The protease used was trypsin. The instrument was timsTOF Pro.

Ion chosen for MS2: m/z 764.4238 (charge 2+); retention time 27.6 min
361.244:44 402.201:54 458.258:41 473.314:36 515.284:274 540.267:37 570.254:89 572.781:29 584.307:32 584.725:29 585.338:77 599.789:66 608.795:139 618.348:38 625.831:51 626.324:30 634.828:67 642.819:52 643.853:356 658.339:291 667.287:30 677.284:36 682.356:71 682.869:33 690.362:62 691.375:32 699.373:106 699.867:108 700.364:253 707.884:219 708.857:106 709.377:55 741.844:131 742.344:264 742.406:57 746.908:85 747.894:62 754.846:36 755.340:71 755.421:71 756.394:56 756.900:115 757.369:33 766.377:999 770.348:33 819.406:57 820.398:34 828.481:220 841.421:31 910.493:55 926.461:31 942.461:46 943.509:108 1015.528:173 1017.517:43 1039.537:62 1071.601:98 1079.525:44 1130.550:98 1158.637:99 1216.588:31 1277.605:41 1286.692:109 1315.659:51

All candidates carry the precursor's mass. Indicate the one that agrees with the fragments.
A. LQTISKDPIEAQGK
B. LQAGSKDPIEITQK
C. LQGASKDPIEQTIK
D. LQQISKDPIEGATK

C
For the b and y ions, the match counts are 5 for A, 13 for B, 16 for C and 7 for D.

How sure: very high
Peaks accounted for: 361.24 [y3] | 402.20 [ASKD internal] | 584.31 [b11++] | 585.34 [b6] | 618.35 [y5] | 625.83 [b12-H2O++] | 626.32 [b12-NH3++] | 634.83 [b12++] | 643.85 [y12++] | 682.36 [b7-H2O] | 682.87 [b13-NH3++] | 691.38 [b13++] | 699.37 [y13-NH3++] | 700.36 [b7] | 707.88 [y13++] | 755.42 [precursor-H2O++] | 828.48 [y7] | 910.49 [b9] | 943.51 [y8] | 1039.54 [b10] | 1071.60 [y9] | 1158.64 [y10] | 1286.69 [y12]